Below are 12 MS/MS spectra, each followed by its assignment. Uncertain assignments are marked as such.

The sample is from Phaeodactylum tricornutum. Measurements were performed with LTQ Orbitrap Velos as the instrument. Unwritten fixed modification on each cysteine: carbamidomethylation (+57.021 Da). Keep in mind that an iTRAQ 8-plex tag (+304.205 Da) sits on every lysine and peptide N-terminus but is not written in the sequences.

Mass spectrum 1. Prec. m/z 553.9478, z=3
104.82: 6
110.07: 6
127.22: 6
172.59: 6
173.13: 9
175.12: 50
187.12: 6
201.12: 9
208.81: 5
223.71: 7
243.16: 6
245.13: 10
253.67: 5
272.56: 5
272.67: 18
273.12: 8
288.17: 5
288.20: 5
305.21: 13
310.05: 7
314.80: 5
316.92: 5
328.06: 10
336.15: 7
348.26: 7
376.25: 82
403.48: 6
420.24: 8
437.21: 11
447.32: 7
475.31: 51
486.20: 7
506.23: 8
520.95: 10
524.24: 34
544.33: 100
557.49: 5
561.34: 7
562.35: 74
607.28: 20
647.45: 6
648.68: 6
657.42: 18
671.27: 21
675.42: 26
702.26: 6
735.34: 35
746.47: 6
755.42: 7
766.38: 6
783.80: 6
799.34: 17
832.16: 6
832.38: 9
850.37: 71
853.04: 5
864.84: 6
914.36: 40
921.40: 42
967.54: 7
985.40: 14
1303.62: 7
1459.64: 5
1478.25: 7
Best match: none found

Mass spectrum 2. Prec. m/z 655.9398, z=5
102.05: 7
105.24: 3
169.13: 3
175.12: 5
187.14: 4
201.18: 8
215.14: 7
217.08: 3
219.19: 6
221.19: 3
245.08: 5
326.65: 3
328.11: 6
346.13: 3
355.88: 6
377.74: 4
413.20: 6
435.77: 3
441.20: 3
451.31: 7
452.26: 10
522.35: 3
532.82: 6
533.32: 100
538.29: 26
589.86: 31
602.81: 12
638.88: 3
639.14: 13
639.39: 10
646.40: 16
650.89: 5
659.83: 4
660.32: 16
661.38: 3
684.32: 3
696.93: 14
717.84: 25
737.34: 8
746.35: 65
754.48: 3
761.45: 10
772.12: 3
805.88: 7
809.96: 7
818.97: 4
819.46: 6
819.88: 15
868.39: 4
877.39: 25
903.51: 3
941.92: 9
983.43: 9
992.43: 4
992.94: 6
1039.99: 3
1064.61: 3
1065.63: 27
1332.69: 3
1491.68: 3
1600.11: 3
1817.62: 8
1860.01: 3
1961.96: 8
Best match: VRDLDGDEDDGFDETLIPVDFKR at M+1
Probability: 99%
Chemical formula: C129[13C]14H224N36[15N]2O49
Annotation: 102.05 [imm E], 175.12 [y1], 187.14 [internal TL-CO], 215.14 [internal TL], 217.08 [internal DE-CO], 245.08 [internal DE], 328.11 [internal DET-H2O], 346.13 [internal DET], 355.88 [y6+++], 377.74 [y3++], 452.26 [b5++], 533.32 [y6++], 538.29 [b7++], 589.86 [y7++], 602.81 [b8++], 646.40 [y8++], 660.32 [b9++], 696.93 [y9++], 717.84 [b10++], 737.34 [b11-H2O++], 746.35 [b11++], 754.48 [y3], 761.45 [y10++], 809.96 [y11-H2O++], 818.97 [y11++], 819.46 [y11++ isotope], 819.88 [b12++], 868.39 [b13-H2O++], 877.39 [b13++], 903.51 [b5], 941.92 [b14++], 983.43 [b15-H2O++], 992.43 [b15++], 992.94 [b15++ isotope], 1039.99 [b16-H2O++], 1065.63 [y6], 1491.68 [b11]

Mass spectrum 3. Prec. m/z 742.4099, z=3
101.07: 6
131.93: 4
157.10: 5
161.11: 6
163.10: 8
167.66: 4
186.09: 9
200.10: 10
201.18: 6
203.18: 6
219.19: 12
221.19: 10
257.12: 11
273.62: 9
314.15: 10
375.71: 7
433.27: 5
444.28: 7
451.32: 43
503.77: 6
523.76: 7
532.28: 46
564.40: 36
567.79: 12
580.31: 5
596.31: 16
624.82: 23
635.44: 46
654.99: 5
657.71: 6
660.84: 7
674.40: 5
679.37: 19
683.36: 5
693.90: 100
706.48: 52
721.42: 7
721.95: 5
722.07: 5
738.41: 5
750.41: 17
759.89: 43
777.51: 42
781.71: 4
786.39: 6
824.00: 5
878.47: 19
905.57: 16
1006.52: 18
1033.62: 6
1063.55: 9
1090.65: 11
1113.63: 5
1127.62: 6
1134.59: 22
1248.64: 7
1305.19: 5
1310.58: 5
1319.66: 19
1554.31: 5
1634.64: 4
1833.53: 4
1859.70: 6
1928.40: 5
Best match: QM(+15.99)VAQQGAGGAQAAALK at M+1
Probability: 99%
Chemical formula: C80[13C]14H162N28[15N]2O29S
Annotation: 101.07 [imm Q], 186.09 [internal QG], 200.10 [internal AQ], 257.12 [internal QQ], 314.15 [internal QQG], 433.27 [b1], 451.32 [y1], 564.40 [y2], 580.31 [b2], 635.44 [y3], 679.37 [b3], 706.48 [y4], 750.41 [b4], 777.51 [y5], 878.47 [b5], 905.57 [y6], 1006.52 [b6], 1033.62 [y8], 1063.55 [b7], 1090.65 [y9], 1127.62 [b9-CH4SO], 1134.59 [b8], 1248.64 [b10], 1319.66 [b11]

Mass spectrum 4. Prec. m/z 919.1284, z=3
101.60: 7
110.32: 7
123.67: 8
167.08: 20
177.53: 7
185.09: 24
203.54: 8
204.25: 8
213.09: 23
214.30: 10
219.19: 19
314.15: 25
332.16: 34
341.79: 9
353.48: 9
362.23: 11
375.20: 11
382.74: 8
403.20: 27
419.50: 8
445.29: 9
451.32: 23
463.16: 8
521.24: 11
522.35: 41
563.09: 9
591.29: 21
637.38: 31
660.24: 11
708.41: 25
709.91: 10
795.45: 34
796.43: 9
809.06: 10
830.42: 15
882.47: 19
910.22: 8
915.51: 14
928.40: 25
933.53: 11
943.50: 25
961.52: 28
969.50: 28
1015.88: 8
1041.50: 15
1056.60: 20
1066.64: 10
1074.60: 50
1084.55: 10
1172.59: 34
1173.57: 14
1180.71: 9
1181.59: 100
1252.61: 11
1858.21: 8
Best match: GAGTS(+79.97)TSILPSFAPDSSSADAK
Probability: 55%
Runners-up: GAGT(+79.97)STSILPSFAPDSSSADAK (25%); GAGTST(+79.97)SILPSFAPDSSSADAK (15%); GAGTSTS(+79.97)ILPSFAPDSSSADAK (5%)
The peaks do not settle the modification site.
Annotation for the first candidate: 167.08 [internal PS-H2O], 185.09 [internal PS], 213.09 [internal PD], 314.15 [internal PSF-H2O], 332.16 [internal PSF], 362.23 [b1], 403.20 [internal PSFA], 451.32 [y1], 522.35 [y2], 591.29 [y9++], 637.38 [y3], 708.41 [y4], 795.45 [y5], 882.47 [y6], 928.40 [b7-H2O], 961.52 [b8-H3PO4], 969.50 [y7], 1041.50 [b8-H2O], 1074.60 [b9-H3PO4], 1084.55 [y8], 1172.59 [b9], 1181.59 [y9], 1252.61 [y10]

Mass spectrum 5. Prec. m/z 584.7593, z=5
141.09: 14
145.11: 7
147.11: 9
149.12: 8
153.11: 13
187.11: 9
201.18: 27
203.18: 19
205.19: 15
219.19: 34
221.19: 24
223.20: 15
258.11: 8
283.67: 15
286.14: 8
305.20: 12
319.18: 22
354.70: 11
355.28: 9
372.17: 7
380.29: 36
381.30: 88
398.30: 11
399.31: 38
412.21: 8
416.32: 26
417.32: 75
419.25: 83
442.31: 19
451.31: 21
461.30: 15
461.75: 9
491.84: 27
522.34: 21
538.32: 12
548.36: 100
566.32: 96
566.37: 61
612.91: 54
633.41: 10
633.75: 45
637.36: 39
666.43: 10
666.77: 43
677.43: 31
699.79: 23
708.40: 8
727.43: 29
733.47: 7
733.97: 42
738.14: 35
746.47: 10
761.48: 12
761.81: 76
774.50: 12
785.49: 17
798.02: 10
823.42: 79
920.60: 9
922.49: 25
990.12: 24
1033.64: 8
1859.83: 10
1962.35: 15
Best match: NFAADVVKLEEIVKK
Probability: 99%
Chemical formula: C106[13C]28H227N31[15N]4O35
Annotation: 258.11 [internal AAD], 286.14 [internal ADV], 372.17 [internal LEE], 419.25 [b1], 442.31 [y2++], 451.31 [y1], 491.84 [y3++], 538.32 [a2], 566.32 [b2], 612.91 [y5++], 633.75 [y8+++], 637.36 [b3], 666.77 [y9+++], 677.43 [y6++], 699.79 [y10+++], 727.43 [b8++], 733.97 [y7++], 738.14 [y11+++], 746.47 [internal DVVK], 761.81 [y12+++], 774.50 [internal VKLE], 785.49 [y13+++], 823.42 [b5], 922.49 [b6]

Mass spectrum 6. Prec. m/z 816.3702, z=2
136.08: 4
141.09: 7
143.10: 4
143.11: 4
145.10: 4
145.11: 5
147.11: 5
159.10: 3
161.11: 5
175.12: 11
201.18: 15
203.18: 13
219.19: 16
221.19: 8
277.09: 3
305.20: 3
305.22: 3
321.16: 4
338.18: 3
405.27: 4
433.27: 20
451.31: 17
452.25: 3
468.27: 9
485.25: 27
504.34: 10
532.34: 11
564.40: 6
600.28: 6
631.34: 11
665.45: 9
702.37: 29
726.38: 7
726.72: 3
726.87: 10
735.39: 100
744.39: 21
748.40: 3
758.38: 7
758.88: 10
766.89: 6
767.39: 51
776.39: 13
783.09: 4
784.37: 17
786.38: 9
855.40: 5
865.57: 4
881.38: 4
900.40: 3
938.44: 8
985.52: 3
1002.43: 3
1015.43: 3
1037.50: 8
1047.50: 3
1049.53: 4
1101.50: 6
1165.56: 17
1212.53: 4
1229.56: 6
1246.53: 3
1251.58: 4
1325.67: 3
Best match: QVM(+15.99)S(+79.97)SVDFYR
Probability: 95%
Chemical formula: C61[13C]7H107N17[15N]O24PS
Annotation: 136.08 [imm Y], 175.12 [y1], 305.22 [whole tag], 321.16 [y2-NH3], 338.18 [y2], 405.27 [a1], 433.27 [b1], 485.25 [y3], 504.34 [a2], 532.34 [b2], 600.28 [y4], 748.40 [b4-H3PO4], 767.39 [prec-H3PO4++], 784.37 [prec-CH4SO++], 786.38 [y6], 855.40 [y7-H3PO4], 1002.43 [y8-H3PO4], 1049.53 [b7-H3PO4], 1101.50 [y9-H3PO4]

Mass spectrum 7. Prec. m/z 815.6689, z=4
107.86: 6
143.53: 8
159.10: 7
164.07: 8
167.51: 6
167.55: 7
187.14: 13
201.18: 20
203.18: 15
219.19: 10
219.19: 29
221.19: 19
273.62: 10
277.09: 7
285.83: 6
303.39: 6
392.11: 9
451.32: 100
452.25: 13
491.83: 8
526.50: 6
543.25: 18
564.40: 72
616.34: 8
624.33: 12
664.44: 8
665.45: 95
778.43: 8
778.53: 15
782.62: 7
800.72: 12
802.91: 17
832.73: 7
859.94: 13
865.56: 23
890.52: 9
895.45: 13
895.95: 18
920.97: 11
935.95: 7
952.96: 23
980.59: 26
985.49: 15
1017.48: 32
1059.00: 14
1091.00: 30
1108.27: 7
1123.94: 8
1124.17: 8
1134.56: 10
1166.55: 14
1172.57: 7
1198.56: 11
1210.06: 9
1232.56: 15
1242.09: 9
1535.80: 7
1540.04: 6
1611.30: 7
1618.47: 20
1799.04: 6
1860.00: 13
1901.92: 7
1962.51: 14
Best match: M(+15.99)TAM(+15.99)ENASKNAN(+0.98)EM(+15.99)VDSLTLK
Probability: 85%
Runners-up: M(+15.99)TAM(+15.99)ENASKN(+0.98)ANEM(+15.99)VDSLTLK (5%)
Chemical formula: C114[13C]21H231N34[15N]3O48S3
Annotation for the first candidate: 392.11 [internal N(+0.98)EM(+15.99)], 451.32 [y1], 452.25 [b1], 564.40 [y2], 624.33 [b3], 665.45 [y3], 778.53 [y4], 802.91 [b9++], 859.94 [b10++], 865.56 [y5], 895.45 [b11++], 895.95 [b11++ isotope], 952.96 [b12++], 980.59 [y6], 1017.48 [b13++], 1091.00 [b14++], 1232.56 [b17-H2O++]

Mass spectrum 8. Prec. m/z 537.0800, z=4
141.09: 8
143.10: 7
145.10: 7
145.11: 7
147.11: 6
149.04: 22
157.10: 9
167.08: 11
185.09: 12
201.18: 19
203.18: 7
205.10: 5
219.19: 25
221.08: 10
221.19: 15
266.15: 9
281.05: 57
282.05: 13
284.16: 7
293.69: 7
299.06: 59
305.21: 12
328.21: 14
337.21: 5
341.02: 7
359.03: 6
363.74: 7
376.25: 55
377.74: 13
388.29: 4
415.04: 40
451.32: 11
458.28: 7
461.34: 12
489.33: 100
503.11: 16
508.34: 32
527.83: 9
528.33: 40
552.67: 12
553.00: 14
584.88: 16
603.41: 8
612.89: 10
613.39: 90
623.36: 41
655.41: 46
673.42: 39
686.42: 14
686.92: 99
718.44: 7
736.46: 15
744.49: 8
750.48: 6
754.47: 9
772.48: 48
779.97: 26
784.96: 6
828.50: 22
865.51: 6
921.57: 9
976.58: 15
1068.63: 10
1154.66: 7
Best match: ALPSVFGLKDGK at M+1
Probability: 99%
Chemical formula: C78[13C]21H166N23[15N]3O25
Annotation: 157.10 [internal PS-CO], 167.08 [internal PS-H2O], 185.09 [internal PS], 205.10 [internal FG], 266.15 [internal PSV-H2O], 284.16 [internal PSV], 305.21 [whole tag], 376.25 [b1], 451.32 [y1], 458.28 [y7+++], 461.34 [a2], 489.33 [b2], 508.34 [y2], 528.33 [y4++], 552.67 [y10+++], 553.00 [y10+++ isotope], 584.88 [y5++], 603.41 [internal GLK], 613.39 [y6++], 623.36 [y3], 655.41 [b4-H2O], 673.42 [b4], 686.92 [y7++], 718.44 [internal GLKD], 736.46 [y8++], 744.49 [a5], 750.48 [internal FGLK], 754.47 [b5-H2O], 772.48 [b5], 779.97 [y9++], 828.50 [y10++], 976.58 [b7]

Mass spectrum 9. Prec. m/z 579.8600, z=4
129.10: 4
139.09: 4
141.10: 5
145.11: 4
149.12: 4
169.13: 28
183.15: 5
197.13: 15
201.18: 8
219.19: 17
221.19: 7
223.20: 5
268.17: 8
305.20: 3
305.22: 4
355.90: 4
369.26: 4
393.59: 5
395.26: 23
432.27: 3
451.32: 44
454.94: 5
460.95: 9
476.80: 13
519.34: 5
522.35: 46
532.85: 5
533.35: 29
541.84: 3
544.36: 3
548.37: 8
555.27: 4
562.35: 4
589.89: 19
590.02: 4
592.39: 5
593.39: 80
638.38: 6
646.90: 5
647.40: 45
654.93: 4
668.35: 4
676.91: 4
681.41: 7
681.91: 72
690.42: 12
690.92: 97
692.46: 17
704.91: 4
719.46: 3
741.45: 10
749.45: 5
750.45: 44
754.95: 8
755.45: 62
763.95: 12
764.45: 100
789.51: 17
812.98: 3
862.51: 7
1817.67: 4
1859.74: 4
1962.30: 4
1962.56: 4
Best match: KSQLIDSFPVAAK
Probability: 99%
Chemical formula: C85[13C]21H178N25[15N]3O28
Annotation: 169.13 [internal PV-CO], 197.13 [internal PV], 268.17 [internal PVA], 305.22 [whole tag], 369.26 [b1++], 395.26 [y5++], 451.32 [y1], 476.80 [b3++], 522.35 [y2], 533.35 [b4++], 589.89 [b5++], 593.39 [y3], 647.40 [b6++], 681.91 [b7-H2O++], 690.92 [b7++], 692.46 [y4], 755.45 [b8-H2O++], 764.45 [b8++], 789.51 [y5], 812.98 [b9++], 862.51 [b10++]

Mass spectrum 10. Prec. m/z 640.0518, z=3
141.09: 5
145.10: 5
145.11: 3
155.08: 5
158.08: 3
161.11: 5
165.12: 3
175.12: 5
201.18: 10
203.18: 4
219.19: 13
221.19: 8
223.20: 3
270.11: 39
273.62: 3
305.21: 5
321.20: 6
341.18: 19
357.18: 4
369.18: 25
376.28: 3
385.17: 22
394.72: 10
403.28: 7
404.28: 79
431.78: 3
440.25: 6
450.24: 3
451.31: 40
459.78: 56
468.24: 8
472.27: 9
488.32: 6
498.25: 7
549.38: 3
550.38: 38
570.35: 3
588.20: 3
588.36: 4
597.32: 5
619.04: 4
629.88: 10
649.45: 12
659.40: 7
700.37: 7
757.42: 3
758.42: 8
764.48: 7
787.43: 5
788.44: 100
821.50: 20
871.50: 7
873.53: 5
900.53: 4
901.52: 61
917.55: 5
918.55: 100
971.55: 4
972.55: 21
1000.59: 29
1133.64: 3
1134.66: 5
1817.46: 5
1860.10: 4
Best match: VPSAELVPGDVVK
Probability: 99%
Chemical formula: C73[13C]14H148N20[15N]2O25
Annotation: 155.08 [internal PG], 270.11 [internal PGD], 305.21 [whole tag], 369.18 [internal VPGD], 376.28 [a1], 385.17 [internal PSAE], 404.28 [b1], 451.31 [y1], 459.78 [y6++], 468.24 [internal PGDVV], 498.25 [internal PSAEL], 550.38 [y2], 570.35 [b3-H2O], 588.36 [b3], 597.32 [internal PSAELV], 649.45 [y3], 659.40 [b4], 764.48 [y4], 788.44 [b5], 821.50 [y5], 873.53 [a6], 901.52 [b6], 918.55 [y6], 1000.59 [b7]

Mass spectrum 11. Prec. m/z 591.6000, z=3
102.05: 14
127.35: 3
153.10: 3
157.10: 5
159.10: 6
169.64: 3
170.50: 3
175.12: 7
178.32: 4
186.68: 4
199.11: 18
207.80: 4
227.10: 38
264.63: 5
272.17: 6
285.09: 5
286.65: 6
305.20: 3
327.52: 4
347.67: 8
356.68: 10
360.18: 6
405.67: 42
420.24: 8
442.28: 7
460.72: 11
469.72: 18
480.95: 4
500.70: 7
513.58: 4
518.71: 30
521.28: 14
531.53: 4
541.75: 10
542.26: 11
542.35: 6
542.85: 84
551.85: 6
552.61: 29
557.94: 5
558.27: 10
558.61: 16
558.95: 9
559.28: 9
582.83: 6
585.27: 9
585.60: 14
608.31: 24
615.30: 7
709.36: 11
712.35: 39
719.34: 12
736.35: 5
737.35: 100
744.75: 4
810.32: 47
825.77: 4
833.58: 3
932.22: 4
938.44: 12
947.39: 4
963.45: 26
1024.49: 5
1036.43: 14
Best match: DTSEPEPSS(+79.97)FHR
Probability: 85%
Runners-up: DTSEPEPS(+79.97)SFHR (15%)
The peaks do not settle the modification site.
Chemical formula: C65[13C]7H110N20[15N]O29P
Annotation for the first candidate: 102.05 [imm E], 175.12 [y1], 199.11 [internal EP-CO], 227.10 [internal EP], 264.63 [y4-H3PO4++], 356.68 [y6-H3PO4++], 405.67 [y6++], 420.24 [b1], 469.72 [y8-H3PO4++], 518.71 [y8++], 521.28 [b2], 585.60 [prec-H2O+++], 608.31 [b3], 615.30 [y5-H3PO4], 709.36 [a4], 712.35 [y6-H3PO4], 719.34 [b4-H2O], 737.35 [b4], 810.32 [y6], 938.44 [y8-H3PO4], 963.45 [b6], 1036.43 [y8]

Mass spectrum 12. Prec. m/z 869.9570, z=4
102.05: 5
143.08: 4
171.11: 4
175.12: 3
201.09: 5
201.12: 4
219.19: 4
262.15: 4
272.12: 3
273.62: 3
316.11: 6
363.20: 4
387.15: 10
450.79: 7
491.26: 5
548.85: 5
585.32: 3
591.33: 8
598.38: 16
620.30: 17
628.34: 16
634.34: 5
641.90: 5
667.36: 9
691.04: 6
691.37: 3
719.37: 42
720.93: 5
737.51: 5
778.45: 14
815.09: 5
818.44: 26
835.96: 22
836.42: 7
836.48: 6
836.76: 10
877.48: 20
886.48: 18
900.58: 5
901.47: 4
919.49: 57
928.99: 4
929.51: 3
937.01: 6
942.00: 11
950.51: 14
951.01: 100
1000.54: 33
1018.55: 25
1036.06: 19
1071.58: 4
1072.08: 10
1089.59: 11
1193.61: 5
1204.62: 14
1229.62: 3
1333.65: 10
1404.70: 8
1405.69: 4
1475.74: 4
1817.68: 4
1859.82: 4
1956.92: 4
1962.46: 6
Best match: no peptide assigned